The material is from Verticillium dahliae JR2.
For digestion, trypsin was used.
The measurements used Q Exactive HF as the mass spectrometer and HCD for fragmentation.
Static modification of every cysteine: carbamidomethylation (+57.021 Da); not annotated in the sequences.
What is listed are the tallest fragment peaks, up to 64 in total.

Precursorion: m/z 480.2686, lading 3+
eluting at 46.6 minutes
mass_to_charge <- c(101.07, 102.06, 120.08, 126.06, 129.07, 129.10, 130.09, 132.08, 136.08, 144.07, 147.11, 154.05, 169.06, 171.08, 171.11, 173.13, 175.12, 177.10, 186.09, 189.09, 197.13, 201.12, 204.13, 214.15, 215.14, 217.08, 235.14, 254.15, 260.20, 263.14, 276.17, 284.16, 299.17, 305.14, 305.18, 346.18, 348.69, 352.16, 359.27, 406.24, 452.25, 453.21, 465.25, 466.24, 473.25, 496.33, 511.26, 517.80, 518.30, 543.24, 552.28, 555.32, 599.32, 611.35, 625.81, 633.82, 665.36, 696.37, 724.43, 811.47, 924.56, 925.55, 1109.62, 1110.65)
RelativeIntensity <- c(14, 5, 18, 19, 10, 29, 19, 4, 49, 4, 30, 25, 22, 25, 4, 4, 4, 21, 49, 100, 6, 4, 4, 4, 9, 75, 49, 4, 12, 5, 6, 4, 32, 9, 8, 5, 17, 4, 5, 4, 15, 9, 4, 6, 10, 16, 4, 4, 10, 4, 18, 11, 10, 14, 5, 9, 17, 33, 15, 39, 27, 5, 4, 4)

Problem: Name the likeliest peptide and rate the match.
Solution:
#1 SEIGQLSLDHVLK 0.99

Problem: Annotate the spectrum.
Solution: 101.07 Imm-Q, 102.06 Imm-E, 129.10 y1-18, 130.09 y1-17, 147.11 y1, 189.09 a2, 217.08 b2, 260.20 y2, 299.17 internal IGQ, 352.16 internal DHV, 359.27 y3, 406.24 y7^2, 453.21 internal SLDH, 465.25 internal LDHV, 496.33 y4, 517.80 y9-18^2, 518.30 y9-17^2, 555.32 y10^2, 611.35 y5, 724.43 y6, 811.47 y7, 924.56 y8, 1109.62 y10

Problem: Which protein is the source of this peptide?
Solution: Band 7 domain-containing protein (BJF96_g8059, A0A2J8BV00), residues 158 to 170.

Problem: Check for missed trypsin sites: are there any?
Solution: It has none.